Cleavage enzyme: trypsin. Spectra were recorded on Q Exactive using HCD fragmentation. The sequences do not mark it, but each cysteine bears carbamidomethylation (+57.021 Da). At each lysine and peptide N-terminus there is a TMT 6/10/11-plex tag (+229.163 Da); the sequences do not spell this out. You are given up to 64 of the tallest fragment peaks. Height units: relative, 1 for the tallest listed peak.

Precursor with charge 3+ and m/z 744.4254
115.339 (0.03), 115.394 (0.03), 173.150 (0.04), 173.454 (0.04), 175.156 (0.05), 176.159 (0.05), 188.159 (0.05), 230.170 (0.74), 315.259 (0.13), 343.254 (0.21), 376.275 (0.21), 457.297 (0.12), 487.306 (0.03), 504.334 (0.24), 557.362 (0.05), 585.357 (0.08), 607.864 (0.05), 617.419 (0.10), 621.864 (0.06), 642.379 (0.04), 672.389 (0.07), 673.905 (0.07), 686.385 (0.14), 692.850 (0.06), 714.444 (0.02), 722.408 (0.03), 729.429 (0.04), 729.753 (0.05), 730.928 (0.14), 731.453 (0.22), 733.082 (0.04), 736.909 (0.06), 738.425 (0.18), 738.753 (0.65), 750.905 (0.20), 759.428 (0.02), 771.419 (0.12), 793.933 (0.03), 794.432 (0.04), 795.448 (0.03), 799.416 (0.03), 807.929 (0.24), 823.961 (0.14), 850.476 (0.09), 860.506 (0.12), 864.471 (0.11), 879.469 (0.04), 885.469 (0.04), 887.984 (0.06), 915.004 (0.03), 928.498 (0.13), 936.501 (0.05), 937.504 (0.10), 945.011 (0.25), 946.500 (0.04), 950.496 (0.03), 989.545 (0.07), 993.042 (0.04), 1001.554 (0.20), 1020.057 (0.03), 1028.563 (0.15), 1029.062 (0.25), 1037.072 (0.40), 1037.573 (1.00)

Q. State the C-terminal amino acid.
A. K, lysine.

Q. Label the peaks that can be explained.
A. tag ion = 230.17; a(1) = 315.26; b(1) = 343.25; y(1) = 376.28; b(2) = 457.30; y(2)-NH3 = 487.31; y(2) = 504.33; a(3) = 557.36; b(3) = 585.36; y(3) = 617.42; b(7)^2 = 621.86; b(4) = 642.38; y(7)^2 = 673.91; b(8)^2 = 686.39; y(8)-NH3^2 = 722.41; y(8)^2 = 730.93; p-H2O^3 = 738.43; p-NH3^3 = 738.75; b(9)^2 = 750.91; b(5) = 771.42; y(9)^2 = 795.45; b(10)-NH3^2 = 799.42; b(10)^2 = 807.93; y(10)^2 = 823.96; y(5) = 860.51; b(11)^2 = 864.47; y(11)-NH3^2 = 879.47; b(6) = 885.47; y(11)^2 = 887.98; b(12)^2 = 928.50; y(12)-NH3^2 = 936.50; y(12)^2 = 945.01; y(6) = 989.55

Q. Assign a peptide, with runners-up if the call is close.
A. LNQGENKEENIQK
ID confidence: confident

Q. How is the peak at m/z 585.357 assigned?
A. Ion b(3) is the peak at m/z 585.357: the first 3 residues (LNQ), charge 1+.

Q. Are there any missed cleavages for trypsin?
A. No cut occurred after K7, so the count is 1.

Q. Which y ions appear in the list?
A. y1, y2, y3, y5, y6, y7, y8, y9, y10, y11 and y12.